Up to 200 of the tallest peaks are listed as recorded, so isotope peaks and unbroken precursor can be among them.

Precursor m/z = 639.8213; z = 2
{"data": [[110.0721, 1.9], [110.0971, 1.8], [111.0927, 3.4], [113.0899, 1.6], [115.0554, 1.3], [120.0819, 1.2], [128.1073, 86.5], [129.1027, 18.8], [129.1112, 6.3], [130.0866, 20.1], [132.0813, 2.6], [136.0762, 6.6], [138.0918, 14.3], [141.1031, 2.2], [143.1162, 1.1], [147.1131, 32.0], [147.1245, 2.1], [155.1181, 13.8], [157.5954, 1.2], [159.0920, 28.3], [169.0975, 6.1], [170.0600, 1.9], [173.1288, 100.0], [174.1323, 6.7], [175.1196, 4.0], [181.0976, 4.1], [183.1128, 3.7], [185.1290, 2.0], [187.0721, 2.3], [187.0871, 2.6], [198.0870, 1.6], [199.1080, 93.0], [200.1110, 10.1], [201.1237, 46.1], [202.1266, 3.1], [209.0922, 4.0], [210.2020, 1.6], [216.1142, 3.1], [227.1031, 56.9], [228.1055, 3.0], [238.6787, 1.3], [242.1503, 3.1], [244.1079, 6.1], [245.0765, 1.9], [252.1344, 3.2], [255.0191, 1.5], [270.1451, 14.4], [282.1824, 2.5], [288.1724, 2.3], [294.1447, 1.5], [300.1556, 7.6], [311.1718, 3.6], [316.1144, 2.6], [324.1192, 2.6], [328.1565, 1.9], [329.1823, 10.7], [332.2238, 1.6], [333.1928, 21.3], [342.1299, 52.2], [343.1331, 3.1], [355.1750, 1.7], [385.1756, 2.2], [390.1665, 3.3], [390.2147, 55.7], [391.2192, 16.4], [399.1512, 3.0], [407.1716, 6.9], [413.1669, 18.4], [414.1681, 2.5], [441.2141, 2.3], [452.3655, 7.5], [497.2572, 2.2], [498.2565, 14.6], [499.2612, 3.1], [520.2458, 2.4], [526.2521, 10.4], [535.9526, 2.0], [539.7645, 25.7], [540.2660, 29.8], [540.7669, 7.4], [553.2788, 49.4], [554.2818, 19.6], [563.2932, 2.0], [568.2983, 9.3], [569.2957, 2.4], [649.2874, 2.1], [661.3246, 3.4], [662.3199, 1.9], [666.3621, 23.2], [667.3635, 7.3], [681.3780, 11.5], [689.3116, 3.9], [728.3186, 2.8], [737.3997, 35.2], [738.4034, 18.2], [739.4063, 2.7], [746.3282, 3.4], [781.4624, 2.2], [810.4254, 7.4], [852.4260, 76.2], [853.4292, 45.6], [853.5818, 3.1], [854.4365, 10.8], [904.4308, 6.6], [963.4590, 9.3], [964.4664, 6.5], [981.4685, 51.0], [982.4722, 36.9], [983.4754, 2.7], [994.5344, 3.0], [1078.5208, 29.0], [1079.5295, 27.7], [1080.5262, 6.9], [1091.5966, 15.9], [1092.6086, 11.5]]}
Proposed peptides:
  VTPEDALYGWK	99%
Modifications: none
Calculated monoisotopic mass: 1277.6292 Da
Matched intensity: 78%
Bond coverage: 9 of 10
Species: Homo sapiens
Observed mass: 1277.628 Da
Order not shown by the fragments: V1-T2
Ion assignments:
a2	173.1288
internal-TP	199.1080
y7	852.4260
internal-PE	227.1031
y3	390.2147
internal-PED	342.1299
y8	981.4685
y4	553.2788
b2	201.1237
y7 iso1	853.4292
y8 iso1	982.4722
y6	737.3997
y1	147.1131
y9(2+) iso1	540.2660
y9	1078.5208
imm W	159.0920
y9 iso1	1079.5295
y9(2+)	539.7645
y5	666.3621
y2	333.1928
y1-NH3	130.0866
y4 iso1	554.2818
y1-H2O	129.1027
internal-PEDA	413.1669
y6 iso1	738.4034
y3 iso1	391.2192
y7 iso2	854.4365
internal-PEDAL	526.2521
internal-TP iso1	200.1110
y8-H2O	963.4590
internal-DAL	300.1556
y9(2+) iso2	540.7669
y5 iso1	667.3635
y9 iso2	1080.5262
internal-YGW	407.1716
a2 iso1	174.1323
imm Y	136.0762
y8-H2O iso1	964.4664
internal-GW	244.1079
internal-TP-H2O	181.0976
internal-PE-H2O	209.0922
internal-PEDALY	689.3116
b2-H2O	183.1128
internal-PED iso1	343.1331
internal-GW-CO	216.1142
b2 iso1	202.1266
internal-PE iso1	228.1055
y6 iso2	739.4063
y8 iso2	983.4754
internal-EDA	316.1144
internal-PED-H2O	324.1192
internal-PEDA iso1	414.1681
internal-DA	187.0721
internal-AL	185.1290
internal-ED	245.0765

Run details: Taxonomy: Homo sapiens. The fragmentation method was HCD.